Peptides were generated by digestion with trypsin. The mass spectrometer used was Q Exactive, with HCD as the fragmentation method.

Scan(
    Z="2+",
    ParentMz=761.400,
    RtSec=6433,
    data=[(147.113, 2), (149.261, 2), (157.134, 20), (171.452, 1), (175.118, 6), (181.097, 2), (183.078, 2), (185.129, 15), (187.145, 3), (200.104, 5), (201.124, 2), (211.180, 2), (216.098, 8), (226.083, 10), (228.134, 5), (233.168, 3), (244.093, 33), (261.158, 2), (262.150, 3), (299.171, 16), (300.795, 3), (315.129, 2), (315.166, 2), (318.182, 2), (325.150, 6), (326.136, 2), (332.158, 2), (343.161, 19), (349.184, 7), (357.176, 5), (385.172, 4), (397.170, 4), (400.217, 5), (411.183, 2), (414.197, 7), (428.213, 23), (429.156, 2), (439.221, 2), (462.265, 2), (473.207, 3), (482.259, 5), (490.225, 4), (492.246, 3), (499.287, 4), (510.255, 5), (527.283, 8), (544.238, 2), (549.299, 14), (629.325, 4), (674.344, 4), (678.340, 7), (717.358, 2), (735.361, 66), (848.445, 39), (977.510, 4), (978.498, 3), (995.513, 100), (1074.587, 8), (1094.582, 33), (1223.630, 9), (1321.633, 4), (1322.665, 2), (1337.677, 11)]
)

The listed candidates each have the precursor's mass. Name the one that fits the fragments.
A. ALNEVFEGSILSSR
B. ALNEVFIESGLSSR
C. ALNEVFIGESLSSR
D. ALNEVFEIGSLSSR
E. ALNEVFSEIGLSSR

C, i.e. ALNEVFIGESLSSR.

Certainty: 99%
Labelled peaks:
y1 +R	175.118
y2 +S	262.150
y3 +S	349.184
y4 +L	462.265
y5 +S	549.299
y6 +E	678.340
y7 +G	735.361
y8 +I	848.445
y9 +F	995.513
y10 +V	1094.582
y11 +E	1223.630
y12 +N	1337.677
b2 +AL	185.129
b3 +N	299.171
b4 +E	428.213
b5 +V	527.283
b6 +F	674.344
y3-NH3	332.158
y7-H2O	717.358
y9-H2O	977.510
b4-NH3	411.183
b5-NH3	510.255
a2	157.134
a4	400.217
a5	499.287
internal SL	201.124
internal NE-CO	216.098
internal NE-H2O	226.083
internal LN	228.134
internal NE	244.093
internal FI	261.158
internal FIG	318.182
internal NEV-H2O	325.150
internal NEV	343.161
internal LNE	357.176
internal NEVF	490.225